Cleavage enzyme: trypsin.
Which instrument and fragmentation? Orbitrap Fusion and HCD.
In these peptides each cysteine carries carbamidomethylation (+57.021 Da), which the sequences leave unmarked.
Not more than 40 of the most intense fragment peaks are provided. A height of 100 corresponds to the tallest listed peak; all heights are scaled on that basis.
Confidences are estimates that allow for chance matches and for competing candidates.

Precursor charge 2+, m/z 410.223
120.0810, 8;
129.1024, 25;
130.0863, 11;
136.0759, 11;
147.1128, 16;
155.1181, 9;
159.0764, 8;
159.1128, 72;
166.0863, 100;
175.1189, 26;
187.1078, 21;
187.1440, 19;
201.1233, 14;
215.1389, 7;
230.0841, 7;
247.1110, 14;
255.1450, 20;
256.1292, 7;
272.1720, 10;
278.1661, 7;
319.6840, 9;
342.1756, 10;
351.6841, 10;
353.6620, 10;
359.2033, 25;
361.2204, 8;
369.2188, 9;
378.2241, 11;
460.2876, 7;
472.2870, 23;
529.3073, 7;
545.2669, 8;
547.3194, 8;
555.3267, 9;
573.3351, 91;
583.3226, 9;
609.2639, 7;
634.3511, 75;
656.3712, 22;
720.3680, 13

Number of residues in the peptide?
Number of residues: 7.

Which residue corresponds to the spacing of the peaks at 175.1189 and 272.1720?
The observed gap, 97.0531, agrees with the residue mass of proline (P), 97.0528.

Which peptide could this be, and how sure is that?
VM[+15.9949]TISPR
Posterior probability: 99%

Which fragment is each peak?
y1: 175.1189
b2: 247.1110
y2-NH3: 255.1450
y2: 272.1720
y5-H2O^2: 278.1661
y3-NH3: 342.1756
y6-H2O^2: 351.6841
y3: 359.2033
prec-CH4SO^2: 378.2241
y4: 472.2870
y5-H2O: 555.3267
y5: 573.3351
y6-CH4SO: 656.3712
y6: 720.3680

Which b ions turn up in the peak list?
b2.